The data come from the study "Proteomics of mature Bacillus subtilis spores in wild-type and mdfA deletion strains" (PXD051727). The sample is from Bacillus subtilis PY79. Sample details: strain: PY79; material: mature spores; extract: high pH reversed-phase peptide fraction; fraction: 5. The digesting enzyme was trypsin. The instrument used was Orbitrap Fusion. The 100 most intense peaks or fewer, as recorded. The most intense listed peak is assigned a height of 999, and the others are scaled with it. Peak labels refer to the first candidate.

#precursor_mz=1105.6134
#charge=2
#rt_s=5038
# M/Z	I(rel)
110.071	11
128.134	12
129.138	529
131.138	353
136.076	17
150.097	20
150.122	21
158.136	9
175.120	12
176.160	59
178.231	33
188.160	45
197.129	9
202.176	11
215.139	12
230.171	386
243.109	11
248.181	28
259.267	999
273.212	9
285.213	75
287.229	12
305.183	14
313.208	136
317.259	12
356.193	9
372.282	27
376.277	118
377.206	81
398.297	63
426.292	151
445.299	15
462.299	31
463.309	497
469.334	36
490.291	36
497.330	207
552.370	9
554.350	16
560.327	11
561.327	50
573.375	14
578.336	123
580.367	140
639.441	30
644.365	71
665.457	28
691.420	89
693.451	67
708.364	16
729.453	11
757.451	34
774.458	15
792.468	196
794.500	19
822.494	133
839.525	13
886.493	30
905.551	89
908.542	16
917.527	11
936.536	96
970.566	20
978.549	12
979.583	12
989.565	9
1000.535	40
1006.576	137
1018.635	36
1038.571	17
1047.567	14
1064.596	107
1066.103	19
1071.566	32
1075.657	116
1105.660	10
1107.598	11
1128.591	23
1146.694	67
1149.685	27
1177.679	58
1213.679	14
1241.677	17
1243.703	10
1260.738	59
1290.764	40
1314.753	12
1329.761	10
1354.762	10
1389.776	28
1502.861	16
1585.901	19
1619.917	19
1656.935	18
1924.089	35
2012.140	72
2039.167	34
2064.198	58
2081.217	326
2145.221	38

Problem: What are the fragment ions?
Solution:
376.277 → y1 +K(+229.16)
463.309 → y2 +S
578.336 → y3 +D
691.420 → y4 +L
792.468 → y5 +T
905.551 → y6 +I
1018.635 → y7 +L
1075.657 → y8 +G
1146.694 → y9 +A
1260.738 → y10 +N
1389.776 → y11 +E
1502.861 → y12 +L
377.206 → b1 +(+229.16)-M(+15.99)
490.291 → b2 +L
561.327 → b3 +A
708.364 → b4 +M(+15.99)
445.299 → y2-H2O
560.327 → y3-H2O
774.458 → y5-H2O
1243.703 → y10-NH3
1585.901 → y13-CH4SO
1656.935 → y14-CH4SO
426.292 → b2-CH4SO
497.330 → b3-CH4SO
644.365 → b4-CH4SO
757.451 → b5-CH4SO
886.493 → b6-CH4SO
1000.535 → b7-CH4SO
1071.566 → b8-CH4SO
1128.591 → b9-CH4SO
1241.677 → b10-CH4SO
1354.762 → b11-CH4SO
462.299 → a2
243.109 → int(NAG)
356.193 → int(NAGL)
230.171 → tag ion
128.134 → reporter
129.138 → reporter
131.138 → reporter

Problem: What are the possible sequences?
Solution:
* (+229.16)-M(+15.99)LAM(+15.99)LENAGLITLDSK(+229.16) (confidence 99%)

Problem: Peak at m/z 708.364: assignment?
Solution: m/z 708.364 is due to b4, that is, the first 4 residues (MLAM), charge 1+.

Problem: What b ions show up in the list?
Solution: b1, b2, b3 and b4.

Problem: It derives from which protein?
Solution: Methionine-binding lipoprotein MetQ (metQ, O32167), residues 145 to 160.